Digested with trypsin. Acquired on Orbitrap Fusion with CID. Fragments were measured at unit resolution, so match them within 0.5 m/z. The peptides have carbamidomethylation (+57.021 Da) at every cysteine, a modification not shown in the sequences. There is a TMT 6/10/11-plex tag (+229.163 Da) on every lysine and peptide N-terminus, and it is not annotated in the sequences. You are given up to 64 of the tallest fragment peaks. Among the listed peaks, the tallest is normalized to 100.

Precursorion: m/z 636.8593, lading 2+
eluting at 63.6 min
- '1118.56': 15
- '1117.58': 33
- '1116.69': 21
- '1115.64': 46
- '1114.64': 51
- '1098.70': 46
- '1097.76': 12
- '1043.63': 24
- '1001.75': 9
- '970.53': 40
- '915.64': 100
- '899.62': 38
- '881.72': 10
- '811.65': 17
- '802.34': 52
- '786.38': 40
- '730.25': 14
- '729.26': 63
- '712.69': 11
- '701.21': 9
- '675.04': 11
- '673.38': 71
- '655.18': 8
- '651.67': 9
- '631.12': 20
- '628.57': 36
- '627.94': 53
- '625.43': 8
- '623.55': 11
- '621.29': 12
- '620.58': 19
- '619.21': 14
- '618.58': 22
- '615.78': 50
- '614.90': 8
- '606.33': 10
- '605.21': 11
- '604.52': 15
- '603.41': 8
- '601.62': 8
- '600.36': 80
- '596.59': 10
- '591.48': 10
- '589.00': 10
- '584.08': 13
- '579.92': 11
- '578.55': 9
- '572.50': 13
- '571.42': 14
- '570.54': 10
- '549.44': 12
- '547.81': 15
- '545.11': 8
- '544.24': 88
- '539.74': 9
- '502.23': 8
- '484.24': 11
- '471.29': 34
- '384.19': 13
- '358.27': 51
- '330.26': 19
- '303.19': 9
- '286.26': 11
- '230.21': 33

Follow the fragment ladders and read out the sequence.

A neutral mass of 1271.704 Da follows from the precursor at m/z 636.8593 with charge 2+.

We read the y series from the C-terminus, starting from water plus a proton (19.018):
y2 303.19: +284.17 = a gap that fits F + H, or H + M(+15.99), or Q + R (order open)
y 544.24: +241.05 = a gap that fits L/I + Q (order open)
y 673.38: +129.14 = E
y 802.34: +128.96 = E
y 915.64: +113.30 = L/I
MH+ exceeds the last y ion by 357.07, corresponding to Q with the terminal +229.16

b series | from N-terminus | start H+ (1.007):
b1 358.27: +357.26 = Q with the terminal +229.16
b2 471.29: +113.02 = L/I
b3 600.36: +129.07 = E
b4 729.26: +128.90 = E
b5 786.38: +57.12 = G
b6 899.62: +113.24 = L/I
b7 970.53: +70.91 = A
b8 1098.70: +128.17 = Q
Last b ion to MH+ minus water: 156.00 = R

Peptide: QLEEGLAQR | calculated mass: 1271.704 Da. The masses do not tell L from I, so that choice is not read from the ladders.

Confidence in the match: 99%
Labelled peaks:
303.19	y2
544.24	y5
673.38	y6
802.34	y7
915.64	y8
358.27	b1
471.29	b2
600.36	b3
729.26	b4
786.38	b5
899.62	b6
970.53	b7
1098.70	b8
655.18	y6-H2O
330.26	a1
627.94	prec-H2O^2+
545.11	y5 13C
730.25	b4 13C